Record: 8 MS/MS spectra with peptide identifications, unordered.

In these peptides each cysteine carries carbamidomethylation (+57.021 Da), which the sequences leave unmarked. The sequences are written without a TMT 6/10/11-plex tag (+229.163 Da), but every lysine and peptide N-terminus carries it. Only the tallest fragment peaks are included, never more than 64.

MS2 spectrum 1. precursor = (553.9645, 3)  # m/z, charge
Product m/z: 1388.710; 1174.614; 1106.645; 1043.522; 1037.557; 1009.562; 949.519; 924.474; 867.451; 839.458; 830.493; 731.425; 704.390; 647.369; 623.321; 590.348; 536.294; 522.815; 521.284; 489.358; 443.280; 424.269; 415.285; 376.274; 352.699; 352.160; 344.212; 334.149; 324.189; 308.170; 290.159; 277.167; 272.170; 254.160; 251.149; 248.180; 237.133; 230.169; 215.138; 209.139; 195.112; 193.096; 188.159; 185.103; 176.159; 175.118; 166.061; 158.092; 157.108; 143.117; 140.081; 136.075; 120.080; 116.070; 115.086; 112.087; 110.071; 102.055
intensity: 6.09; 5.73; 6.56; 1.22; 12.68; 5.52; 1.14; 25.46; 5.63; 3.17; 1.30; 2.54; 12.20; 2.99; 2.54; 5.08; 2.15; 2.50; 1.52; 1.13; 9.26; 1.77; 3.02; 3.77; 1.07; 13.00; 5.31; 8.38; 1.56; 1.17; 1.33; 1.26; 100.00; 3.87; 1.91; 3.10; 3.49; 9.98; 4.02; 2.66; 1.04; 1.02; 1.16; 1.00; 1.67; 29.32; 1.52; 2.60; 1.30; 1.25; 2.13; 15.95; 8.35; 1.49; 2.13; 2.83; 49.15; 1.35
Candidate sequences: {"NVFGGYGIHVDPR": 0.99}
Formula: C73[13C]4H115N20[15N]O20
Precursor mass error: -0.9 ppm
From protein: DNA-directed RNA polymerase I subunit RPA1 (NEMVEDRAFT_v1g110368, A7S9W9)
Species: Nematostella vectensis
Precursor neutral mass: 1658.872 Da
Annotated peaks: 272.170 is y2, 110.071 is immonium H, 175.118 is y1, 924.474 is b7, 136.075 is immonium Y, 352.160 is internal-HVD, 1037.557 is b8, 704.390 is b5, 230.169 is cleaved tag, 443.280 is b2, 120.080 is immonium F, 1388.710 is b11, 1174.614 is b9, 867.451 is b6, 1009.562 is a8, 344.212 is b1, 590.348 is b3, 254.160 is y2-H2O, 237.133 is internal-HV, 839.458 is a6, 415.285 is a2, 647.369 is b4, 112.087 is immonium R-NH3, 209.139 is internal-HV-CO, 158.092 is y1-NH3, 623.321 is y5, 251.149 is internal-IH, 157.108 is y1-H2O, 308.170 is internal-GIH

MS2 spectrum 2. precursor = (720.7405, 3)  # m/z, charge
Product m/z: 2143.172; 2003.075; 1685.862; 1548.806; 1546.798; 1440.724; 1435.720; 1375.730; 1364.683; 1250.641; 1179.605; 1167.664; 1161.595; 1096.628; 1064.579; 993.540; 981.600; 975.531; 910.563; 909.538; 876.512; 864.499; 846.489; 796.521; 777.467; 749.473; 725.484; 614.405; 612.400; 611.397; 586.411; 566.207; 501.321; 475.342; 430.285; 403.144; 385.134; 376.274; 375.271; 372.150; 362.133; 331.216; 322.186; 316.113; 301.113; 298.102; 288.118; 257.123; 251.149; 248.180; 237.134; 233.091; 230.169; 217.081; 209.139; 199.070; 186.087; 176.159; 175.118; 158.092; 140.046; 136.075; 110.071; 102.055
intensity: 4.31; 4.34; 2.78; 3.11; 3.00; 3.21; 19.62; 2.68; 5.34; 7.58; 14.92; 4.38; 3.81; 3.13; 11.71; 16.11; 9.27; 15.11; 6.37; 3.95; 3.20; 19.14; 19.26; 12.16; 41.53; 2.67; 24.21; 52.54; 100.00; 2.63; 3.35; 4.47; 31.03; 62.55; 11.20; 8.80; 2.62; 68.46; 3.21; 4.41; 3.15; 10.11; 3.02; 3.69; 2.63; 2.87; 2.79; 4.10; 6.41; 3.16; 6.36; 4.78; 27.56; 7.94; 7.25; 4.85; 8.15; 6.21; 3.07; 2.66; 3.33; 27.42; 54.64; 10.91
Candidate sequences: {"TVAIYSEADANALHVK": 0.99}
Formula: C91[13C]8H160N22[15N]2O29
Precursor mass error: +0.2 ppm
From protein: Propionyl-CoA carboxylase alpha chain, mitochondrial (NEMVEDRAFT_v1g171935, A7SLP5)
Species: Nematostella vectensis
Precursor neutral mass: 2159.200 Da
Annotated peaks: 612.400 is y3, 376.274 is y1, 475.342 is y2, 110.071 is immonium H, 614.405 is b4, 777.467 is b5, 501.321 is b3, 230.169 is cleaved tag, 136.075 is immonium Y, 725.484 is y4, 1435.720 is b12, 846.489 is b6-H2O, 864.499 is b6, 993.540 is b7, 975.531 is b7-H2O, 1179.605 is b9, 796.521 is y5, 1064.579 is b8, 430.285 is b2, 102.055 is immonium E, 331.216 is b1, 981.600 is y7, 403.144 is internal-SEAD, 186.087 is internal-AN, 217.081 is internal-SE, 1250.641 is b10, 209.139 is internal-HV-CO, 251.149 is internal-LH, 910.563 is y6, 237.134 is internal-HV, 1364.683 is b11, 199.070 is internal-SE-H2O, 372.150 is internal-ADAN, 1167.664 is y9, 257.123 is internal-ANA, 1161.595 is b9-H2O, 316.113 is internal-EAD, 586.411 is a4, 1096.628 is y8, 1548.806 is b13, 322.186 is internal-ALH, 1546.798 is y12, 298.102 is internal-EAD-H2O, 288.118 is internal-SEA, 1685.862 is b14, 749.473 is a5, 158.092 is internal-AN-CO, 301.113 is internal-DAN

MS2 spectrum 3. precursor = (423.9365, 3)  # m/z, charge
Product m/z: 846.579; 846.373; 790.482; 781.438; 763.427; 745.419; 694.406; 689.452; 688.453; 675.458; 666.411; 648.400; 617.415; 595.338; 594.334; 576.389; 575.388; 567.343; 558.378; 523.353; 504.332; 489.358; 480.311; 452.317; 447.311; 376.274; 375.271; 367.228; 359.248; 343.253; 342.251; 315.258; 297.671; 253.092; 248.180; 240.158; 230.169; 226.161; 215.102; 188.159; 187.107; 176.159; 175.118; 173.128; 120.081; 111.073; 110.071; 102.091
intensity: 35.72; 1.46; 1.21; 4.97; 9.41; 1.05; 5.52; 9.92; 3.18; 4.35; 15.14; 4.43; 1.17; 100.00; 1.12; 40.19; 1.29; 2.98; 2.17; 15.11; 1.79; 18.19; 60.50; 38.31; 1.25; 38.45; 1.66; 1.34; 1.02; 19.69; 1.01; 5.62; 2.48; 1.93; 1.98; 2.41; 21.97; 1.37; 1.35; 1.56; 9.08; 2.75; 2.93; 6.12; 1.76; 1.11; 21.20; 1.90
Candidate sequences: {"LHDVSLK": 0.99}
Formula: C52[13C]8H102N12[15N]2O15
Precursor mass error: +1.5 ppm
From protein: BACK domain-containing protein (NEMVEDRAFT_v1g246842, A7SQW9)
Species: Nematostella vectensis
Precursor neutral mass: 1268.788 Da
Annotated peaks: 595.338 is b3, 480.311 is b2, 576.389 is y3, 376.274 is y1, 452.317 is a2, 230.169 is cleaved tag, 110.071 is immonium H, 343.253 is b1, 489.358 is y2, 666.411 is a4, 763.427 is b5-H2O, 187.107 is internal-VS, 315.258 is a1, 694.406 is b4, 781.438 is b5, 675.458 is y4, 567.343 is a3, 558.378 is y3-H2O, 253.092 is internal-HD, 215.102 is internal-DV, 790.482 is y5, 111.073 is immonium H M+1, 359.248 is y1-NH3

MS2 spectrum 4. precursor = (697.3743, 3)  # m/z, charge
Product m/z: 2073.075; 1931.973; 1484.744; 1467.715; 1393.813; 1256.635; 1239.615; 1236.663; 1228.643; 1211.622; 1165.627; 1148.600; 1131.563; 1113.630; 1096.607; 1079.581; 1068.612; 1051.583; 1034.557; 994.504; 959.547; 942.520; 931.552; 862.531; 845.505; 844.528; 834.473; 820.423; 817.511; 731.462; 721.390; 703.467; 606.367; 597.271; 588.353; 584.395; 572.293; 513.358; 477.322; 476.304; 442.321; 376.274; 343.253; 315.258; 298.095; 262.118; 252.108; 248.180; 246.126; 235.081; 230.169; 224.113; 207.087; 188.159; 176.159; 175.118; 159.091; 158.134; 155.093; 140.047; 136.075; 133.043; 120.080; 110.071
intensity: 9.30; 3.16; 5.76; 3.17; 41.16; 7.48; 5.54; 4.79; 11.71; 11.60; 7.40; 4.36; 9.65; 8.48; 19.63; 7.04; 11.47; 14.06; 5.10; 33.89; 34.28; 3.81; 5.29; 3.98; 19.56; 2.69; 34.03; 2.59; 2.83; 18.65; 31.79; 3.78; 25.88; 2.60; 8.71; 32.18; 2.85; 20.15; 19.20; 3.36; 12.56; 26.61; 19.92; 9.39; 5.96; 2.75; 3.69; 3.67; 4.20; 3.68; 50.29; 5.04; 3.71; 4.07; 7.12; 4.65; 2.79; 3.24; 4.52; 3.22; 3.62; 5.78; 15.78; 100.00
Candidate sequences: {"IVAAFNNHCLDETK": 0.99}
Formula: C86[13C]8H150N22[15N]2O27S
Precursor mass error: -1.0 ppm
From protein: Conserved oligomeric Golgi complex subunit 7 (NEMVEDRAFT_v1g119484, A7SIE6)
Species: Nematostella vectensis
Precursor neutral mass: 2089.101 Da
Annotated peaks: 110.071 is immonium H, 230.169 is cleaved tag, 959.547 is b7, 834.473 is y5, 994.504 is y6, 584.395 is b4, 721.390 is y4, 376.274 is y1, 606.367 is y3, 513.358 is b3, 343.253 is b1, 1096.607 is b8, 845.505 is b6, 477.322 is y2, 731.462 is b5, 120.080 is immonium F, 442.321 is b2, 1228.643 is a9, 1068.612 is a8, 1131.563 is y7, 315.258 is a1, 588.353 is y3-H2O, 1256.635 is b9, 1079.581 is b8-NH3, 298.095 is internal-HC, 133.043 is immonium C(cam), 1484.744 is b11, 1239.615 is b9-NH3, 931.552 is a7, 224.113 is internal-NH-CO, 942.520 is b7-NH3, 703.467 is a5, 252.108 is internal-NH, 1467.715 is b11-NH3, 817.511 is a6, 262.118 is internal-FN

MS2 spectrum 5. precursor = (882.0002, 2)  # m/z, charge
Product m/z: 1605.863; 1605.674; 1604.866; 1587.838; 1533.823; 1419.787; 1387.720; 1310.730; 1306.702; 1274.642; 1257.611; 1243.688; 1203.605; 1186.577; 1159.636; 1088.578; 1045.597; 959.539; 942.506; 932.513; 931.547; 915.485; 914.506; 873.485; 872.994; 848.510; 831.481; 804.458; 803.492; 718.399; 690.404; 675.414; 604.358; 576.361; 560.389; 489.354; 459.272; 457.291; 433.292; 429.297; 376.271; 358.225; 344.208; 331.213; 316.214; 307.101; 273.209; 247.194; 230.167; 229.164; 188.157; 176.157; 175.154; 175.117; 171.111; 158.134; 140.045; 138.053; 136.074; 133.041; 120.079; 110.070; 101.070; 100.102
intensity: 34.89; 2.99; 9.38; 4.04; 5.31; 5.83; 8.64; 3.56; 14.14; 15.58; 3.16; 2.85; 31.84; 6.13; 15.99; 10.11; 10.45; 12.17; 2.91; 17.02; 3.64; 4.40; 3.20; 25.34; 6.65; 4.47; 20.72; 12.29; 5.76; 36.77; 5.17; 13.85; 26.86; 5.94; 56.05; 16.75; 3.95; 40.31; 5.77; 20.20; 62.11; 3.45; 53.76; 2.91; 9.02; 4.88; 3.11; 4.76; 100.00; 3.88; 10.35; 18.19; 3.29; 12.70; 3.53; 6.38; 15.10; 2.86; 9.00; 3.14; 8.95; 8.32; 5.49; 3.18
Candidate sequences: {"NLFNLQEDAIK": 0.99}
Formula: C74[13C]8H133N17[15N]2O23
Precursor mass error: -9.8 ppm
Precursor neutral mass: 1761.986 Da
Annotated peaks: 230.167 is cleaved tag, 376.271 is y1, 560.389 is y3, 344.208 is b1, 457.291 is b2, 718.399 is b4, 1203.605 is b8, 604.358 is b3, 873.485 is p-NH3(2+), 831.481 is b5, 429.297 is a2, 932.513 is y6, 489.354 is y2, 1159.636 is y8, 1274.642 is b9, 1306.702 is y9, 675.414 is y4, 804.458 is y5, 959.539 is b6, 1045.597 is y7, 1088.578 is b7, 316.214 is a1, 120.079 is immonium F, 1387.720 is b10, 872.994 is p-H2O(2+), 1186.577 is b8-NH3, 576.361 is a3, 1419.787 is y10, 803.492 is a5, 101.070 is immonium Q, 690.404 is a4, 915.485 is y6-NH3, 931.547 is a6, 914.506 is y6-H2O, 1257.611 is b9-NH3, 942.506 is b6-NH3

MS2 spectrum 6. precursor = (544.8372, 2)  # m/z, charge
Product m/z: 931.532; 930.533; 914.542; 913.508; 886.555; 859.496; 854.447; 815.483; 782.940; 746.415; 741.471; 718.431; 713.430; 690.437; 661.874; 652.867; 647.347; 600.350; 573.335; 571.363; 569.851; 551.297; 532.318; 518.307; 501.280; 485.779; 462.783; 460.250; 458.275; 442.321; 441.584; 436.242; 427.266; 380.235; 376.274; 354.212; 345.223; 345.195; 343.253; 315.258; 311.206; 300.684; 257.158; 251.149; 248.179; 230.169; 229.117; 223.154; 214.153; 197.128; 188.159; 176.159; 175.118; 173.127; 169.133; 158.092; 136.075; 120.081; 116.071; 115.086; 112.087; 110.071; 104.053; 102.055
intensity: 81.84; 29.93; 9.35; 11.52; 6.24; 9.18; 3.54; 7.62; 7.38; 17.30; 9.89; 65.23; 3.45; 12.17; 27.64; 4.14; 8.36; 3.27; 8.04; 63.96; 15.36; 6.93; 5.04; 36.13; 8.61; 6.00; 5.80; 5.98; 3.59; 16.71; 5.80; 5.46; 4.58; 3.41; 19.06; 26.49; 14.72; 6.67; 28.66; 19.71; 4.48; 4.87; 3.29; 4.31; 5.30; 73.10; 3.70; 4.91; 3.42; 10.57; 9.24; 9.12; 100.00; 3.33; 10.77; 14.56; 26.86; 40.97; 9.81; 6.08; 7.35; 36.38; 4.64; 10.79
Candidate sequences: {"LVEFPVR": 0.99}
Formula: C49[13C]4H86N11[15N]O12
Precursor mass error: +0.5 ppm
From protein: ubiquitinyl hydrolase 1 (NEMVEDRAFT_v1g202860, A7RVS4)
Species: Nematostella vectensis
Precursor neutral mass: 1087.660 Da
Annotated peaks: 175.118 is y1, 230.169 is cleaved tag, 718.431 is b4, 571.363 is b3, 120.081 is immonium F, 518.307 is y4, 343.253 is b1, 354.212 is y3-NH3, 315.258 is a1, 746.415 is y6, 442.321 is b2, 158.092 is y1-NH3, 690.437 is a4, 102.055 is immonium E, 169.133 is internal-PV-CO, 197.128 is internal-PV, 501.280 is y4-NH3, 647.347 is y5, 815.483 is b5, 112.087 is immonium R-NH3, 229.117 is internal-VE, 257.158 is y2-NH3

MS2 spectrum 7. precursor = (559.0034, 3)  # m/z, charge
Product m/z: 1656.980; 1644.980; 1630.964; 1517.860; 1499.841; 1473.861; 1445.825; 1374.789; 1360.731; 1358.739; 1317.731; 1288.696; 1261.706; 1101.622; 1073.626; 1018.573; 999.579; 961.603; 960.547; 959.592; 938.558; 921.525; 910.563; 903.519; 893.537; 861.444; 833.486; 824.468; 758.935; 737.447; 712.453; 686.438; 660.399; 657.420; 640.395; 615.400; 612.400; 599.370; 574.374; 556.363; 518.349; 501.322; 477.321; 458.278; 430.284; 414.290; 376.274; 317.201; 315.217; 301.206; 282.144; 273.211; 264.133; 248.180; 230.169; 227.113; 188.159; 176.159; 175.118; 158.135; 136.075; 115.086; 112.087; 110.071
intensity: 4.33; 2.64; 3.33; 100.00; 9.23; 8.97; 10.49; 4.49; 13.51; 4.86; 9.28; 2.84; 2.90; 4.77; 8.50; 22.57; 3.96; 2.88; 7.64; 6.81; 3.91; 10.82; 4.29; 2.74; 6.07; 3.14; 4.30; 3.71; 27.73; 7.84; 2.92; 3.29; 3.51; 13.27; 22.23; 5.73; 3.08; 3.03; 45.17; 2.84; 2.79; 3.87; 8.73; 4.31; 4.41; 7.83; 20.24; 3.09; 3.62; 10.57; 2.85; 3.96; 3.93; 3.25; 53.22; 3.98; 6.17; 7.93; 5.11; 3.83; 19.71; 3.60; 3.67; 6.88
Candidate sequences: {"ALSRPPSYPTK": 0.99}
Formula: C71[13C]8H129N17[15N]2O20
Precursor mass error: +0.8 ppm
From protein: Eukaryotic translation initiation factor 5 (NEMVEDRAFT_v1g99103, A7RZU8)
Species: Nematostella vectensis
Precursor neutral mass: 1673.988 Da
Annotated peaks: 230.169 is cleaved tag, 574.374 is y3, 1018.573 is y7, 640.395 is b4-NH3, 376.274 is y1, 136.075 is immonium Y, 657.420 is b4, 921.525 is y6, 301.206 is b1, 477.321 is y2, 1073.626 is a8, 414.290 is b2, 1101.622 is b8, 1374.789 is y10, 910.563 is a7, 273.211 is a1, 264.133 is internal-PPS-H2O, 938.558 is b7, 501.322 is b3, 824.468 is y5, 112.087 is immonium R-NH3, 1261.706 is y9, 282.144 is internal-PPS, 556.363 is y3-H2O

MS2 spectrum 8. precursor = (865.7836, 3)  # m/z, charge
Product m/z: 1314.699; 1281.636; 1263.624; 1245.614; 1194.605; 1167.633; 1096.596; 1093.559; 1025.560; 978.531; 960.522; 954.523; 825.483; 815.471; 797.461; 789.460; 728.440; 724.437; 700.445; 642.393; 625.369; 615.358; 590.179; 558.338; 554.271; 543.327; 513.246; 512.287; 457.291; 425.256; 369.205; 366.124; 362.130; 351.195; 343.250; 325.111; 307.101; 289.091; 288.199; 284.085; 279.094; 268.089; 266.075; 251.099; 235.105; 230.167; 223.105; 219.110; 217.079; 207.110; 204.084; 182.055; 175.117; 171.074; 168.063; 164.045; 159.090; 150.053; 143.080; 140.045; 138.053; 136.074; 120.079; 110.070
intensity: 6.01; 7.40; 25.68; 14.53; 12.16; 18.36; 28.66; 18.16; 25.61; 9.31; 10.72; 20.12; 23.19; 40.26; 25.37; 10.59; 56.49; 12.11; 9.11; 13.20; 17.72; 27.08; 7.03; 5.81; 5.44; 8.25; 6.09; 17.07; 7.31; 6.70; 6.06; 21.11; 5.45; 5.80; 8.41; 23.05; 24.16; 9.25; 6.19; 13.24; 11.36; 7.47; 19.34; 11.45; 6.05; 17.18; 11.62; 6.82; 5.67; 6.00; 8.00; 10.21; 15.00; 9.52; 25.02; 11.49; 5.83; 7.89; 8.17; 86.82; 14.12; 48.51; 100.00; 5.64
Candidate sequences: {"INTGISYDTSFAAAETVISHIR": 0.99}
Formula: C112[13C]4H184N29[15N]O37
Precursor mass error: -9.8 ppm
Precursor neutral mass: 2594.329 Da
Annotated peaks: 120.079 is immonium F, 728.440 is b5, 136.074 is immonium Y, 815.471 is b6, 1096.596 is y10, 615.358 is b4, 1263.624 is b10-H2O, 1025.560 is y9, 797.461 is b6-H2O, 825.483 is y7, 366.124 is internal-SYD, 954.523 is y8, 1167.633 is y11, 1093.559 is b8, 625.369 is y5, 230.167 is cleaved tag, 512.287 is y4, 175.117 is y1, 1194.605 is b9, 724.437 is y6, 223.105 is internal-SY-CO, 251.099 is internal-SY, 279.094 is internal-YD, 960.522 is b7-H2O, 978.531 is b7, 700.445 is a5, 343.250 is b1, 143.080 is internal-AA, 1281.636 is b10, 457.291 is b2, 219.110 is internal-FA, 425.256 is y3, 288.199 is y2, 235.105 is internal-SF, 1314.699 is y12, 207.110 is internal-SF-CO, 558.338 is b3, 217.079 is internal-DT, 110.070 is immonium H

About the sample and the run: This sample is of Nematostella vectensis origin. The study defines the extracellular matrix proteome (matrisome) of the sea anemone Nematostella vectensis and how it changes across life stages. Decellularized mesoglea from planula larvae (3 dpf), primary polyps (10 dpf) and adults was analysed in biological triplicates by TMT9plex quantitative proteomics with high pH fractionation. Mesoglea decellularized with N-lauryl-sarcosinate and water washes; proteins solubilized in 1 M DTT at 90 °C, TCA precipitated, SP3 trypsin digestion, TMT10plex labelling pooled as TMT9plex, offline high pH RP fractionation, LC-MS/MS on Q Exactive. The protease here was trypsin. Instrument | Q Exactive.